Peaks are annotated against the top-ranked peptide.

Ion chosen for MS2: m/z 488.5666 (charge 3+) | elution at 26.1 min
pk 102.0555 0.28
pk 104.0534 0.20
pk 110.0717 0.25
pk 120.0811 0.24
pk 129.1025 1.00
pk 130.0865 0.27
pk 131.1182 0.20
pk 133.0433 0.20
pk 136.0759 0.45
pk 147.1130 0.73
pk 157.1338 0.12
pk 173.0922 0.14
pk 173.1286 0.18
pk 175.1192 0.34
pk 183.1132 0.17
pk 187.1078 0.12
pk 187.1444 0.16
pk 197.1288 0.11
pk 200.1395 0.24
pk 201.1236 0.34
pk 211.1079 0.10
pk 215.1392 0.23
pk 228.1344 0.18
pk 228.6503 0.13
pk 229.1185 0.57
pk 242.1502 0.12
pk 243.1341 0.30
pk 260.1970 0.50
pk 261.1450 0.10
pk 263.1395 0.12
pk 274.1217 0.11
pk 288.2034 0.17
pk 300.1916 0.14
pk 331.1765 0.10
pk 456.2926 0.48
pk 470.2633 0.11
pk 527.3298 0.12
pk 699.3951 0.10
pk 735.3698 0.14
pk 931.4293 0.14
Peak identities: 175.1192 y1, 456.2926 y4, 228.6503 y4²⁺, 527.3298 y5, 931.4293 y8, 274.1217 b2, 102.0555 Imm-E, 104.0534 Imm-M, 133.0433 Imm-C(cam)
Candidate peptides:
- LC(cam)MKDEC(cam)APLAR (fairly high, 90%)
Mods: carbamidomethylation on C2 and carbamidomethylation on C7; Molecular formula: C59H102N18O19S3; Precursor mass error: +3.3 ppm; Share of listed intensity explained: 21%; Cleavages seen: 5 of 11; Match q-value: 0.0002; Protein match: Sushi, von Willebrand factor type A, EGF and pentraxin domain-containing protein 1-like (LOC116304347, A0A6P8IUS3); Precursor neutral mass: 1462.678 Da

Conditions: Organism of origin: Actinia fragacea. The sample: extract: SDT buffer protein extract, trypsin digest. Protease for the digest: trypsin. The instrument in this experiment was Q Exactive HF; ions were fragmented by HCD.